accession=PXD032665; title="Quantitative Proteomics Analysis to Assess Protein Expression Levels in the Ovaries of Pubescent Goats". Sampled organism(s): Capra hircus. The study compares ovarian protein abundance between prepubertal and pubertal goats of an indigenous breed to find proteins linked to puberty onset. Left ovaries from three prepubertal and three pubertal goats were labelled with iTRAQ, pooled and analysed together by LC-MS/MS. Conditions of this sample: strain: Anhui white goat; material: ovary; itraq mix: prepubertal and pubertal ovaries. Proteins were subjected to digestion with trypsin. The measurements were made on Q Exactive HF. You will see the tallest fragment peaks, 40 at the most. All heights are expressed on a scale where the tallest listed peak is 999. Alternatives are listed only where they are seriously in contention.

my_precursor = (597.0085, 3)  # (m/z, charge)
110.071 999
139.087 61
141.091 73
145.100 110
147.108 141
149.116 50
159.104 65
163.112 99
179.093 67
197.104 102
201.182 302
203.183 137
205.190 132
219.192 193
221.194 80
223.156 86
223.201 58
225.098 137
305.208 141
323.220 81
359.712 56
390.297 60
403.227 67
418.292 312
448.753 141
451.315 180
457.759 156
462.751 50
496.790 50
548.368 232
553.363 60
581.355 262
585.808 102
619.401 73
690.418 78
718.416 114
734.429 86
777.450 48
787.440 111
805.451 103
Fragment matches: 451.315 -> y1 +K(+304.21), 548.368 -> y2 +P, 619.401 -> y3 +A, 734.429 -> y4 +D, 418.292 -> b1 +(+304.21)-I, 581.355 -> b2 +Y, 718.416 -> b3 +H, 359.712 -> b3^2+, 805.451 -> b4 +S, 403.227 -> b4^2+, 585.808 -> b7^2+ +HID, 787.440 -> b4-H2O, 462.751 -> b5-H2O^2+, 390.297 -> a1, 553.363 -> a2, 690.418 -> a3, 777.450 -> a4, 225.098 -> int HS, 110.071 -> immonium H, 305.208 -> whole tag
Match: (+304.21)-IYHSHIDAPK(+304.21)
Chance of being right: 99%
Formula: C68[13C]14H129N21[15N]2O21
Error: -6.0 ppm
Stretches of unproven order: H5-I6